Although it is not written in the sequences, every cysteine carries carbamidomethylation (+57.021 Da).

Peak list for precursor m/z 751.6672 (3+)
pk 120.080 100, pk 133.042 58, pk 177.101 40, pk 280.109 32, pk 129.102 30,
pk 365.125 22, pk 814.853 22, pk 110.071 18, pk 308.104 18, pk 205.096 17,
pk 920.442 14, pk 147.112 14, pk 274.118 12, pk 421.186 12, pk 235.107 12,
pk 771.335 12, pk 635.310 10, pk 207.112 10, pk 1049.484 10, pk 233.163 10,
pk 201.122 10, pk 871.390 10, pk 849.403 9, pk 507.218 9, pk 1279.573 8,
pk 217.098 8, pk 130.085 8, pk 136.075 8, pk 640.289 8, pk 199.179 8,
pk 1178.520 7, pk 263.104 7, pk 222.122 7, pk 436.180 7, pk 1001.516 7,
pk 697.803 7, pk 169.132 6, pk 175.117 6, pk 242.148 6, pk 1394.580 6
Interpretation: GFCFLSFDTEEAVDKACEK
ID confidence: firm, 99%
PTMs: only the fixed ones
Explained intensity: 83%
Backbone bonds with an ion: 15 of 18
Protein match: RRM domain-containing protein (TRIADDRAFT_63876, B3RVS7)
Location: 206-224
Measured neutral mass: 2251.980 Da
Ions assigned:
147.112 → y1
436.180 → y3
507.218 → y4
635.310 → y5
849.403 → y7
920.442 → y8
1049.484 → y9
1178.520 → y10
1279.573 → y11
640.289 → y11 2+
1394.580 → y12
697.803 → y12 2+
771.335 → y13 2+
814.853 → y14 2+
871.390 → y15 2+
205.096 → b2
365.125 → b3
129.102 → y1-H2O
130.085 → y1-NH3
177.101 → a2
201.122 → LS internal
207.112 → SF-CO internal
235.107 → SF internal
280.109 → FC-CO internal
308.104 → FC internal
421.186 → CFL internal
120.080 → immonium F
133.042 → immonium C(cam)

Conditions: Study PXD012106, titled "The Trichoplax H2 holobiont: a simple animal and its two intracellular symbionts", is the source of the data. Sample species: Trichoplax sp. H2. Sample conditions: material: whole animals. enzyme=trypsin. The instrument was Q Exactive, and the fragmentation method was HCD.